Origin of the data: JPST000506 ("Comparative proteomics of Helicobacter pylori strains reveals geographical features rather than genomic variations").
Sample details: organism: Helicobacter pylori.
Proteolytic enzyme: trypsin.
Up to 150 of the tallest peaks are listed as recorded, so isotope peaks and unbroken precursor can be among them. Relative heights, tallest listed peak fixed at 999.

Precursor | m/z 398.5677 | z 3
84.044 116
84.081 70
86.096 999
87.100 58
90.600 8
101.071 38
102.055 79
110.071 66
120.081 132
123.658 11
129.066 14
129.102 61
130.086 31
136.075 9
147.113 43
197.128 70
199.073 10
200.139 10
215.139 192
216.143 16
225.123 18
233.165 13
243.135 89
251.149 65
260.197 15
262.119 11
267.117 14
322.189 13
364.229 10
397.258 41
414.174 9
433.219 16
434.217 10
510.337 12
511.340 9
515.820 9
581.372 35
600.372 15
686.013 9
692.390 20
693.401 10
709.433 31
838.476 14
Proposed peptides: {"IELEQALHLK": "99%"}
Error: -0.3 ppm
Share of listed intensity explained: 82%
Protein match: Bifunctional protein HldE (rfaE1, A0AAE7PAY5)
Protein positions: 193-202
Protein's organism: Helicobacter pylori
Fragment matches: 84.044 is imm(E-18), 84.081 is imm(K-17), 86.096 is imm(L/I), 87.100 is imm(L/I) M+1, 101.071 is imm(Q), 102.055 is imm(E), 110.071 is imm(H), 129.102 is y1-18, 130.086 is y1-17, 147.113 is y1, 215.139 is a2, 216.143 is a2 M+1, 225.123 is b2-18, 243.135 is b2, 251.149 is LH internal, 260.197 is y2, 322.189 is ALH internal, 510.337 is y4, 581.372 is y5, 709.433 is y6, 838.476 is y7